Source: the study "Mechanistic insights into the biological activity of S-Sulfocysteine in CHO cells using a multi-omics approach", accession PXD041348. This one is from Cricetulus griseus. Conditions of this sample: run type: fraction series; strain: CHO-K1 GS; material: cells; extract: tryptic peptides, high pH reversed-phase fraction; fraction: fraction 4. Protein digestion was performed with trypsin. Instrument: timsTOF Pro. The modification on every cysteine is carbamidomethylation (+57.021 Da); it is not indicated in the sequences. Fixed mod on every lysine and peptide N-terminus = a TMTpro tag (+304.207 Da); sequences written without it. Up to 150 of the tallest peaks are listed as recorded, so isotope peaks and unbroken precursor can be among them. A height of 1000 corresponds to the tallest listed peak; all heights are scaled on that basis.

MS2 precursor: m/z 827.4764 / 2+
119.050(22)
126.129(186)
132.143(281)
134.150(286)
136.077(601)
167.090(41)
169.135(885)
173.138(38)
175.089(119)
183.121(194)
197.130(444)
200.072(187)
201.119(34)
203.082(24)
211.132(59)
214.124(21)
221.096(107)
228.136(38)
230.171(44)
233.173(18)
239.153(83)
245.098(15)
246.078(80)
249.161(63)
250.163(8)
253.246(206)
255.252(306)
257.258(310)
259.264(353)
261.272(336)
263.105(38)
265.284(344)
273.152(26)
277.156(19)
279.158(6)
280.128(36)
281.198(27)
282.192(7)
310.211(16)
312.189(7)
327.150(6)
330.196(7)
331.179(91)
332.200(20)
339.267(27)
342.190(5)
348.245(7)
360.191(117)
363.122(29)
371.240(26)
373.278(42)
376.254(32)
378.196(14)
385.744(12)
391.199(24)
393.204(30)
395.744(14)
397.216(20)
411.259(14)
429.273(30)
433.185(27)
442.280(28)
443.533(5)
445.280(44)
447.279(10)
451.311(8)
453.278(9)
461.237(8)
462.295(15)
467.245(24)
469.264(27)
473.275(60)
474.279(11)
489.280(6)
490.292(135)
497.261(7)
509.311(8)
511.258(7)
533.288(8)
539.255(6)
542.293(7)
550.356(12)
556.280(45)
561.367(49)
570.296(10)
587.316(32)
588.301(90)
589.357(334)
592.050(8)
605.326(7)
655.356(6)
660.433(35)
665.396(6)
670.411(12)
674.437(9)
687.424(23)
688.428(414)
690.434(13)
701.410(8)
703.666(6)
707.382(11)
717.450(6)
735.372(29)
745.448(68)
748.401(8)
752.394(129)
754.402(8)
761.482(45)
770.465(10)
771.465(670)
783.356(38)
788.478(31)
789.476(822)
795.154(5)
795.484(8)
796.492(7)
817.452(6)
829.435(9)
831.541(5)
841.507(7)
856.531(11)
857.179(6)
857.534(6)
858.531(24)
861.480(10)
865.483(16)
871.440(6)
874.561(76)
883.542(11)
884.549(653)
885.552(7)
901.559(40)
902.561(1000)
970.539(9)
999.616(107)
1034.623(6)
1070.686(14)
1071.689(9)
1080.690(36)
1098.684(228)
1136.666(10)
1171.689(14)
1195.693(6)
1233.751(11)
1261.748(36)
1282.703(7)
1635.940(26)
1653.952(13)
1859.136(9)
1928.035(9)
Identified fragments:
- tag reporter, 126.129
- tag reporter, 132.143
- tag reporter, 134.150
- imm(Y), 136.077
- internal PV-CO, 169.135
- internal PV, 197.130
- internal LN, 228.136
- internal YL-CO, 249.161
- internal YL-CO iso1, 250.163
- y2-NH3, 263.105
- internal YL, 277.156
- y2, 280.128
- internal LPV, 310.211
- internal TLP, 312.189
- internal PVY, 360.191
- b1, 376.254
- internal YLN, 391.199
- internal VTLP, 411.259
- a2, 462.295
- b2-NH3, 473.275
- b2-NH3 iso1, 474.279
- b2, 490.292
- y4-NH3, 539.255
- y4, 556.280
- a3, 561.367
- internal PVYLN, 587.316
- b3, 589.357
- a4, 660.433
- b4-H2O, 670.411
- b4, 688.428
- y6-NH3, 735.372
- y6, 752.394
- a5, 761.482
- b5-H2O, 771.465
- b5, 789.476
- y7, 865.483
- a6, 874.561
- b6-H2O, 884.549
- b6-H2O iso1, 885.552
- b6, 902.561
- b7, 999.616
- a8, 1070.686
- a8 iso1, 1071.689
- b8-H2O, 1080.690
- b8, 1098.684
- a9, 1233.751
- b9, 1261.748
- prec, 1653.952
ID: ANVVTLPVYLNF (confidence 0.99)
Molecular formula: C73[13C]7H125N15[15N]2O20; Calculated mass: 1652.9462 Da; Precursor error: -4.8 ppm; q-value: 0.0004; Measured neutral mass: 1652.938 Da; Cleavage: one end was not made by the enzyme